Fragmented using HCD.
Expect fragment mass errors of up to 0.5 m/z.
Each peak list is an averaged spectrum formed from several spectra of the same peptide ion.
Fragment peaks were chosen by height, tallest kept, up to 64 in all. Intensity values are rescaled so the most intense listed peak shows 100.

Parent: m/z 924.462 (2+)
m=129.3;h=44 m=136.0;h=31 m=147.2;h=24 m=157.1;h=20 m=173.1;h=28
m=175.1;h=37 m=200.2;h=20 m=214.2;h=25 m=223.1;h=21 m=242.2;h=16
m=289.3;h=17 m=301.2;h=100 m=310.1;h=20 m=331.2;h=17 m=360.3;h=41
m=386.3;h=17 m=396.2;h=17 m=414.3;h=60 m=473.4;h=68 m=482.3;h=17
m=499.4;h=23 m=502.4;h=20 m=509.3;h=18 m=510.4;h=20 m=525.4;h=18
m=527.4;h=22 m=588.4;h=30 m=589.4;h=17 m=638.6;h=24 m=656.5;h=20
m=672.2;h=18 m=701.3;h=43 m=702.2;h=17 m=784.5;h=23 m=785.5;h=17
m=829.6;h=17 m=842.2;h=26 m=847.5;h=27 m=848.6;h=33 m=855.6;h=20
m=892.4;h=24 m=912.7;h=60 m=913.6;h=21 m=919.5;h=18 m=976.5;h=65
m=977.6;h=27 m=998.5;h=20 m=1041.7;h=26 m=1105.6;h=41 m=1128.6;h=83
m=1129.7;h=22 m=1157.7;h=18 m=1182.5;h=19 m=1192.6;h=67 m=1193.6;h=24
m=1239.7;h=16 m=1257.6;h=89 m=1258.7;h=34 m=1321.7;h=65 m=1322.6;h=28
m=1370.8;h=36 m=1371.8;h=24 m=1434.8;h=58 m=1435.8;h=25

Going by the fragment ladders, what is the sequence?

The neutral mass is 1846.909 Da for the 2+ precursor at m/z 924.462.

y series, read from the C-terminus, starting from water plus a proton (19.018):
y1 175.1: +156.1 = R
y2 289.3: +114.2 = N
y3 360.3: +71.0 = A
y4 473.4: +113.1 = L/I
y5 588.4: +115.0 = D
y6 701.3: +112.9 = L/I
y7 848.6: +147.3 = a mass that would fit F, or M(+15.99)
y8 919.5: +70.9 = A
y9 976.5: +57.0 = G
y10 1105.6: +129.1 = E
y11 1192.6: +87.0 = S
y12 1321.7: +129.1 = E
y13 1434.8: +113.1 = L/I
Spacing between the final y ion and MH+: 413.1 = an unassigned stretch

b ions in order from the N-terminus, measured from a proton (1.007):
b2 173.1: +172.1 = a gap, perhaps A + T, or D + G
b3 301.2: +128.1 = K/Q
b4 414.3: +113.1 = L/I
b5 527.4: +113.1 = L/I
b6 656.5: +129.1 = E

So far the sequence reads <172.1>(K/Q)LLESEGA<147.3>LDLANR, with masses in place of the unread parts. Mass does not tell L from I, so L stands for either.

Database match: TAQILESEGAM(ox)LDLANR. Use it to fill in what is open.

- TA: calculated 172.085, observed 172.1
- M(ox): calculated 147.035, observed 147.3
Total: 1846.909 Da calculated, 1846.909 Da from the precursor.

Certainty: confident
Fragment matches:
m/z 301.2: b3
m/z 473.4: y4
m/z 1192.6: y11
m/z 976.5: y9
m/z 1321.7: y12
m/z 414.3: b4
m/z 1434.8: y13
m/z 701.3: y6
m/z 1105.6: y10
m/z 360.3: y3
m/z 175.1: y1
m/z 848.6: y7
m/z 588.4: y5
m/z 1322.6: y12 isotope
m/z 173.1: b2
m/z 977.6: y9 isotope
m/z 1435.8: y13 isotope
m/z 1193.6: y11 isotope
m/z 499.4: a5
m/z 527.4: b5
m/z 510.4: b5-NH3
m/z 656.5: b6
m/z 157.1: y1-H2O
m/z 919.5: y8
m/z 509.3: b5-H2O
m/z 289.3: y2
m/z 829.6: y15-H2O(2+)
m/z 396.2: b4-H2O
m/z 386.3: a4
m/z 702.2: y6 isotope